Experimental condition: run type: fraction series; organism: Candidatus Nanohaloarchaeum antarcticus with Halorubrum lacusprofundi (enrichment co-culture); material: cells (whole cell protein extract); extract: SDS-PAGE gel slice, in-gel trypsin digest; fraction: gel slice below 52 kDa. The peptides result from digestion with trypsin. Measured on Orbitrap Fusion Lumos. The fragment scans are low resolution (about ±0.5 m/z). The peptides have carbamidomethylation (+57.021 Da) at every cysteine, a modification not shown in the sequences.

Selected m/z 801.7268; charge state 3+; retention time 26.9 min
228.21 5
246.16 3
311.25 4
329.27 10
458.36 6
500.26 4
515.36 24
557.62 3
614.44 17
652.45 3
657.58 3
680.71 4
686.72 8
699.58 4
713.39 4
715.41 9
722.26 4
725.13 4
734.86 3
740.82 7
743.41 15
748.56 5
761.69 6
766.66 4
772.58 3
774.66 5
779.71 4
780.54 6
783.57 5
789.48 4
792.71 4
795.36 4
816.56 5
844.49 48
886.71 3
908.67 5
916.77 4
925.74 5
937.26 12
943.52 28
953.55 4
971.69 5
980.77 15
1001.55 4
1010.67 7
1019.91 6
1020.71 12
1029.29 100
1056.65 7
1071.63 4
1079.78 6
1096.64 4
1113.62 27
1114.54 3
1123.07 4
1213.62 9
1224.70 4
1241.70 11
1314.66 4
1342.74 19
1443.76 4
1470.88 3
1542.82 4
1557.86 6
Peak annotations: 458.36 y4; 515.36 y5 +G; 614.44 y6 +V; 743.41 y7 +E; 844.49 y8 +T; 943.52 y9 +V; 1056.65 y10 +L; 1113.62 y11 +G; 1241.70 y12 +Q; 1342.74 y13 +T; 1470.88 y14 +K; 1557.86 y15 +S; 908.67 y17++ +EE; 937.26 y18++ +G; 980.77 y19++ +S; 1029.29 y20++ +P; 1079.78 y21++ +T; 1123.07 y22++ +S; 246.16 b3 +TGS; 780.54 b16++; 1096.64 y11-NH3; 1224.70 y12-NH3; 228.21 b3-H2O; 329.27 b4-H2O; 1443.76 b15-NH3; 1542.82 b16-NH3; 1114.54 y11 M+1
Sequences that fit:
1. TGSTPSGEESKTQGLVTEVGPEGR - 99%
Elemental formula: C98H163N29O41
Explained intensity: 69%
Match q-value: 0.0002
Order taken from the database: T1-G2, P21-R24